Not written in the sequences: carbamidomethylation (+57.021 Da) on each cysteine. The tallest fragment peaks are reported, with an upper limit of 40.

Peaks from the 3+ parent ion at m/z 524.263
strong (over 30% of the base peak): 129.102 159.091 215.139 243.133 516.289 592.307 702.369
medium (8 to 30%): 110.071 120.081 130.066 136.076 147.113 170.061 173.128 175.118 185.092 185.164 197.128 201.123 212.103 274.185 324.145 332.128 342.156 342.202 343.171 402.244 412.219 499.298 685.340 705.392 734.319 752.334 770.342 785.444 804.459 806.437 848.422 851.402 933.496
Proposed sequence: GFHPETTVWNQVR
Confidence: 99%
Modifications: none
Formula: C71H103N21O20
Intensity explained: 37%
Bond coverage: 7 of 12
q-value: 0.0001
Protein: Nucleotidyltransferase-like domain-containing protein (BATR1942_01950, A0ABM5LU24)
Measured neutral mass: 1569.767 Da
Identified fragments:
702.369	y(5)
159.091	immonium W
516.289	y(4)
110.071	immonium H
175.118	y(1)
342.156	b(3)
120.081	immonium F
343.171	y(5)-17(2+)
752.334	b(7)-18
770.342	b(7)
685.340	y(5)-17
324.145	b(3)-18
851.402	b(8)-18
402.244	y(3)
274.185	y(2)
Looks chimeric with: LEVLPGYQK, 2+, precursor 523.80. Ions: y(1) 147.113, b(2) 243.133, b(3) 342.202, y(5) 592.307, y(6) 705.392, y(7) 804.459, y(8) 933.496

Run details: The biological source of the sample is Bacillus atrophaeus ATCC 9372. The proteins underwent trypsin digestion. The instrument used was Q Exactive HF.